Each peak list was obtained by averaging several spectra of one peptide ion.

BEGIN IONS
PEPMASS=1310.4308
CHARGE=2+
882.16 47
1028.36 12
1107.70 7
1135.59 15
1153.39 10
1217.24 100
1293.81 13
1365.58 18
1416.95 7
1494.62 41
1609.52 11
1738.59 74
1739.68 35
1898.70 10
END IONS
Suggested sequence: (+28.03)-YGVDAVEEEDDDEDET(+79.97)EGS(+79.97)EEA (60%)
Labelled peaks: 882.16 is y7; 1028.36 is y9-H3PO4; 1107.70 is a10; 1135.59 is b10; 1365.58 is b12; 1494.62 is b13; 1609.52 is b14; 1738.59 is b15; 1739.68 is b15 iso1

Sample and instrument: The material is from Arabidopsis thaliana. These are CID spectra. Low-resolution MS/MS; allow 0.5 m/z on fragment masses.